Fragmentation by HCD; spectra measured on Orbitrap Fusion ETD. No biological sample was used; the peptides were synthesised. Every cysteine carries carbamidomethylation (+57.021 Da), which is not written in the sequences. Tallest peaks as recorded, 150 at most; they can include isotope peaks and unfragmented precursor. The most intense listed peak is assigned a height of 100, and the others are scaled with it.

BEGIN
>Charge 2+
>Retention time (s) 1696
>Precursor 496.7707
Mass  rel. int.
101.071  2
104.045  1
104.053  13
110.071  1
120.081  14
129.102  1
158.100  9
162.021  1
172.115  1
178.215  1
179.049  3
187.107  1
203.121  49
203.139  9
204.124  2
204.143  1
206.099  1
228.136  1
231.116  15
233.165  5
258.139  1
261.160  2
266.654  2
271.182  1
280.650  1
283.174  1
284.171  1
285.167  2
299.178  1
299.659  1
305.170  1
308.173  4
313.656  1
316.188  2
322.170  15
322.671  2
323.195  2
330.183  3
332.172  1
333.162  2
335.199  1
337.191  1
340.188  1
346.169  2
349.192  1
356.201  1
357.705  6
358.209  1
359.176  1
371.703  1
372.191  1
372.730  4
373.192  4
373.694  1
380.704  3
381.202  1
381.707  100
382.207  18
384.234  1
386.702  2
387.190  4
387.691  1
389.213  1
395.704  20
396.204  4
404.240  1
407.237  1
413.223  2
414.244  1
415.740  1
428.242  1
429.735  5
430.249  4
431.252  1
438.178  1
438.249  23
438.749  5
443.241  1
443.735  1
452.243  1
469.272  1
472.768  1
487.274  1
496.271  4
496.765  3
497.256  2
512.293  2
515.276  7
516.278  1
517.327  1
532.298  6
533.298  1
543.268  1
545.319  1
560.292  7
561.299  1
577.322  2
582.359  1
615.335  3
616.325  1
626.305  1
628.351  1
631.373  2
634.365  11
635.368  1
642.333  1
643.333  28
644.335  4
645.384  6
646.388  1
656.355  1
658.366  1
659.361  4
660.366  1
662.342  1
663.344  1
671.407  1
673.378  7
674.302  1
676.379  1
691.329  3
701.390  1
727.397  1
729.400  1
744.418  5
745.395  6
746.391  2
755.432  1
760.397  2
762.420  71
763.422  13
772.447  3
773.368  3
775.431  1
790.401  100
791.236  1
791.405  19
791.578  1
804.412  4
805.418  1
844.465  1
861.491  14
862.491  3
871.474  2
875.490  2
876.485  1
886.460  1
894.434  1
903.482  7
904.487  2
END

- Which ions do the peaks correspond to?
  203.139 [y2+]; 634.365 [y5+]; 762.420 [y6+]; 861.491 [y7+]; 231.116 [b2+]; 359.176 [b3+]; 515.276 [b4+]; 258.139 [b4++]; 643.333 [b5+]; 322.170 [b5++]; 790.401 [b6+]; 395.704 [b6++]; 903.482 [b7+]; 452.243 [b7++]; 745.395 [y6-NH3+]; 844.465 [y7-NH3+]; 626.305 [b5-NH3+]; 313.656 [b5-NH3++]; 773.368 [b6-NH3+]; 386.702 [b6-H2O++]; 387.190 [b6-NH3++]; 886.460 [b7-NH3+]; 443.241 [b7-H2O++]; 443.735 [b7-NH3++]; 203.121 [a2+]; 615.335 [a5+]; 875.490 [a7+]; 228.136 [int. VQ]; 233.165 [int. FI-CO]; 261.160 [int. FI]; 285.167 [int. QR]; 384.234 [int. VQR]; 413.223 [int. QRQ]; 512.293 [int. VQRQ]; 545.319 [int. RQFI]; 560.292 [int. QRQF]; 101.071 [imm Q]; 104.053 [imm M]; 120.081 [imm F]; 204.124 [a2+ 13C]; 204.143 [y2+ 13C]; 322.671 [b5++ 13C]; 387.691 [b6-NH3++ 13C]; 396.204 [b6++ 13C]; 516.278 [b4+ 13C]; 561.299 [int. QRQF 13C]; 635.368 [y5+ 13C]; 644.335 [b5+ 13C]; 763.422 [y6+ 13C]; 791.405 [b6+ 13C]; 862.491 [y7+ 13C]; 876.485 [a7+ 13C]; 904.487 [b7+ 13C]

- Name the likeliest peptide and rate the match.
  MVQRQFIA (0.99)